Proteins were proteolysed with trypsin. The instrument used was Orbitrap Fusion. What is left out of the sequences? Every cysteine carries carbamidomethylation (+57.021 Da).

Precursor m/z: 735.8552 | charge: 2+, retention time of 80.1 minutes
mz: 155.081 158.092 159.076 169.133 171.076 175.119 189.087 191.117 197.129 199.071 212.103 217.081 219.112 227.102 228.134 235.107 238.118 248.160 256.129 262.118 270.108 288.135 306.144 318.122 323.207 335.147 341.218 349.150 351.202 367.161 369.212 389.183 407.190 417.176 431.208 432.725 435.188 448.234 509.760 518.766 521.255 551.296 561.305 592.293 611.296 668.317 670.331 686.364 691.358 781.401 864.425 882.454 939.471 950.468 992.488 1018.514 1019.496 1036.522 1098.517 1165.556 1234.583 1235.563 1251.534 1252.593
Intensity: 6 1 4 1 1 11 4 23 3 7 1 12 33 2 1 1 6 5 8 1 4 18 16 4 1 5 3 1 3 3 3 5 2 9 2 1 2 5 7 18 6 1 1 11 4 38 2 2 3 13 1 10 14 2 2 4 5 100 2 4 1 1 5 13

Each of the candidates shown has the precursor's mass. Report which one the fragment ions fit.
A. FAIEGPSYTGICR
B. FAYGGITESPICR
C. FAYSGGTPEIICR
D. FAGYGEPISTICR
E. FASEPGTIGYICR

Candidate E, FASEPGTIGYICR. For the b and y ions, the match counts are 5 for A, 5 for B, 5 for C, 5 for D and 15 for E.

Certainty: 0.99
Fragment ions: 155.081 internal PG | 158.092 y1-NH3 | 159.076 internal AS | 175.119 y1 | 189.087 internal SE-CO | 191.117 a2 | 199.071 internal SE-H2O | 217.081 internal SE | 219.112 b2 | 227.102 internal EP | 238.118 internal PGT-H2O | 256.129 internal PGT | 288.135 b3-H2O | 306.144 b3 | 318.122 y2-NH3 | 335.147 y2 | 369.212 internal PGTI | 407.190 a4 | 417.176 b4-H2O | 431.208 y3-NH3 | 432.725 y7-H2O 2+ | 435.188 b4 | 448.234 y3 | 509.760 y9-H2O 2+ | 518.766 y9 2+ | 611.296 y4 | 668.317 y5 | 781.401 y6 | 882.454 y7 | 939.471 y8 | 1018.514 y9-H2O | 1019.496 y9-NH3 | 1036.522 y9 | 1165.556 y10 | 1234.583 y11-H2O | 1235.563 y11-NH3 | 1252.593 y11